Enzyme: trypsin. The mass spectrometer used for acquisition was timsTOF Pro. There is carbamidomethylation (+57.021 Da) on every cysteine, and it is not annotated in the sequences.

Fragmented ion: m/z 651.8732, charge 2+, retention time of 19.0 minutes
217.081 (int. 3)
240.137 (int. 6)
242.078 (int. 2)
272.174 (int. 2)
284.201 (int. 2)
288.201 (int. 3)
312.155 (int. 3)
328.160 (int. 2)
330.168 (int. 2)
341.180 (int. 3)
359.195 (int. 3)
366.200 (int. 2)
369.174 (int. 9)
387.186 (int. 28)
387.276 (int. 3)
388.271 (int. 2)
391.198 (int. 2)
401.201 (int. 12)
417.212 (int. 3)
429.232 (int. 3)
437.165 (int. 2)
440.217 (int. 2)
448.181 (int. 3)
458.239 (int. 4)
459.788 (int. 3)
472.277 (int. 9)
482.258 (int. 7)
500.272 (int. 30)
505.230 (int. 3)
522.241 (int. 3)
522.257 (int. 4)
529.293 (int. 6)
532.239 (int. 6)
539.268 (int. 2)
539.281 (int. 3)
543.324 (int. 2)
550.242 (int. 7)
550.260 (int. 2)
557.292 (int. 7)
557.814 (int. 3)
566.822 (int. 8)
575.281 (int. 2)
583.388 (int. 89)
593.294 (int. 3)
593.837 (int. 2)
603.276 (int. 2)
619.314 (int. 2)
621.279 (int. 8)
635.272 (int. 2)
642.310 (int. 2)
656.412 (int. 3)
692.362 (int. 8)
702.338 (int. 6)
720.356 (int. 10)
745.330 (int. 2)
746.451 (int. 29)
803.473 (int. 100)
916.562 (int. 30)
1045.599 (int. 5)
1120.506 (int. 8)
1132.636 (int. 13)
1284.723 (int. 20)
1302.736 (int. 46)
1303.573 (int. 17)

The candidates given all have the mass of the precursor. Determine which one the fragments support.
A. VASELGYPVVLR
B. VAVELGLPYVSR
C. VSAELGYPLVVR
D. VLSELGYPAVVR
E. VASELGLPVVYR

Answer: A, VASELGYPVVLR.

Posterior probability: 99%
Matched peaks: internal SE at 217.081, b3-H2O+ at 240.137, y2+ at 288.201, b4-H2O+ at 369.174, b4+ at 387.186, y3+ at 387.276, internal ASEL at 401.201, internal GYPV at 417.212, a5+ at 472.277, b5-H2O+ at 482.258, b5+ at 500.272, a6+ at 529.293, b6-H2O+ at 539.281, b6+ at 557.292, y10-H2O++ at 557.814, y10++ at 566.822, y5+ at 583.388, a7+ at 692.362, b7-H2O+ at 702.338, b7+ at 720.356, y6+ at 746.451, y7+ at 803.473, y8+ at 916.562, y9+ at 1045.599, y10+ at 1132.636, precursor+ at 1302.736